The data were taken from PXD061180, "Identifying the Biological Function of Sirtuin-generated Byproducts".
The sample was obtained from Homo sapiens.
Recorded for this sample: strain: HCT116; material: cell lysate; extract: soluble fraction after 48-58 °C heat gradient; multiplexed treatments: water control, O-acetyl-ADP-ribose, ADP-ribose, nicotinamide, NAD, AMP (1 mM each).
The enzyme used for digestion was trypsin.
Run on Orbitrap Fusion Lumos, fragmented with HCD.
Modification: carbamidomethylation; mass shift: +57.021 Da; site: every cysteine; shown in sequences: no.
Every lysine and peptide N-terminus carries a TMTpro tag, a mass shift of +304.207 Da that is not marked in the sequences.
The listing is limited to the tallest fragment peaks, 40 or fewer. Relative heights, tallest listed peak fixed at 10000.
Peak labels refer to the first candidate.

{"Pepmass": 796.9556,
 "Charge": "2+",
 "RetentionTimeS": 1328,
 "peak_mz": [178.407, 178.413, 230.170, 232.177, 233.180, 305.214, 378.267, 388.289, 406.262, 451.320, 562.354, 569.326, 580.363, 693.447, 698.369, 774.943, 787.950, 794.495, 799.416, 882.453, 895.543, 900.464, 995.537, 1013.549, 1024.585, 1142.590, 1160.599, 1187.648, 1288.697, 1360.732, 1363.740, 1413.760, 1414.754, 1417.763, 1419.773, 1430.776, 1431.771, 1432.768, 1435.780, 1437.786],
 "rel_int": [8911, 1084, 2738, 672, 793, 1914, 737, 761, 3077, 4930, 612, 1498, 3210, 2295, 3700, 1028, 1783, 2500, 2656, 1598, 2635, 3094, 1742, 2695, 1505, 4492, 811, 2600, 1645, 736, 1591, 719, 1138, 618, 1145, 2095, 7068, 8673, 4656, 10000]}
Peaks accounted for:
305.214	tag ion
378.267	a1
406.262	b1
451.320	y1
562.354	y2-H2O
569.326	b2
580.363	y2
693.447	y3
698.369	b3
787.950	parent-H2O++
794.495	y4
799.416	b4
882.453	b5-H2O
895.543	y5
900.464	b5
995.537	b6-H2O
1013.549	b6
1024.585	y6
1142.590	b7
1187.648	y7
Sequences that fit:
#1 TYETTLEK [almost certain, 99%]
Calculated mass: 1591.8954 Da
Precursor mass error: +0.8 ppm
Protein: Albumin (ALB, P02768)
Residues: 376-383
Taxon: Homo sapiens
Order not shown by the fragments: none